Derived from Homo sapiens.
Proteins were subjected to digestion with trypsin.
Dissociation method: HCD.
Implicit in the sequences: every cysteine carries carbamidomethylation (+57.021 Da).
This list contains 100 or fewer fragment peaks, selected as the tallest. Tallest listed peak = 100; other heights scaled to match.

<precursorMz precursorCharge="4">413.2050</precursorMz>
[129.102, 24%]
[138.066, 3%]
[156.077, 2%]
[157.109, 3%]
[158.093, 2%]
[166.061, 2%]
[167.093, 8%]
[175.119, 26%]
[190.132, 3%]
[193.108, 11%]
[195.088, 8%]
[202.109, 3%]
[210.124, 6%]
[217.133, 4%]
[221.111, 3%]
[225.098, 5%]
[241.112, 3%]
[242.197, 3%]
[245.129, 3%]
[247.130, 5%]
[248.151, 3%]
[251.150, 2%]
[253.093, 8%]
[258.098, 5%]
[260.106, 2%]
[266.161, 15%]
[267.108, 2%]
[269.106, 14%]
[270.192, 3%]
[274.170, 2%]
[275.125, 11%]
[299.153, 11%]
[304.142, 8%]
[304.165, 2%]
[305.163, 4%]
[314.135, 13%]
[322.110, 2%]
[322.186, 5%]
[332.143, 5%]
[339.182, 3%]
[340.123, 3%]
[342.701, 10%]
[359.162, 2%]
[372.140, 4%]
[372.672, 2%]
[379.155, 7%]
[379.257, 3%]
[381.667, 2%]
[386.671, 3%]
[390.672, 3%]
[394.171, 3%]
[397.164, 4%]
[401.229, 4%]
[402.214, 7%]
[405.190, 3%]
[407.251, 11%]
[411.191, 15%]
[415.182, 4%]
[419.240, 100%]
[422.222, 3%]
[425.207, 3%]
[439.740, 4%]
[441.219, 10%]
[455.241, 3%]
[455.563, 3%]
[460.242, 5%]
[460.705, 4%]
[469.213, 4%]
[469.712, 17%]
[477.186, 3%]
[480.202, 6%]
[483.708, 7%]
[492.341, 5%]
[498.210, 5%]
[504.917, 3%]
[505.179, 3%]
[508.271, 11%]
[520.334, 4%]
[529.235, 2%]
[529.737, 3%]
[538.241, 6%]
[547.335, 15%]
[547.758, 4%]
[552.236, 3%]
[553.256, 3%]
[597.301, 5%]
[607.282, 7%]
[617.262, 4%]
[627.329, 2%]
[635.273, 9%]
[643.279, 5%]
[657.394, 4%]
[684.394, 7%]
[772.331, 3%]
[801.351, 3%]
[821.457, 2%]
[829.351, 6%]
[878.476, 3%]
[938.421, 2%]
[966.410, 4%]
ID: HMQTHHGHHKPFR
How sure: very strong, 99%
Modified residues: none
Molecular formula: C72H104N28O16S
Error: +0.2 ppm
Share of listed intensity explained: 60%
Bond coverage: 12 of 12
Order taken from the database: none
Assignments:
419.240	y3
175.119	y1
547.335	y4
266.161	int(HK)
411.191	b10^3
269.106	b2
508.271	y8^2
275.125	int(HH)
342.701	y5^2
635.273	b5
195.088	int(HG)
167.093	int(HG-28)
483.708	b8^2
402.214	y3-17
684.394	y5
607.282	b10-18^2
379.155	b3-18
480.202	b4-18
210.124	y3^2
829.351	b7
322.186	y2
460.242	int(GHHK)
498.210	b4
247.130	int(HH-28)
966.410	b8
401.229	y3-18
415.182	b7^2
439.740	y7^2
617.262	b5-18
305.163	y2-17
217.133	int(PF-28)
397.164	b3
339.182	y8^3
772.331	b6
241.112	a2
552.236	b9^2
157.109	y1-18
504.917	y12^3
878.476	y7
801.351	a7
386.671	b6^2
245.129	int(PF)
260.106	int(MQ)
158.093	y1-17
274.170	y4^2
627.329	y10^2
821.457	y6
938.421	a8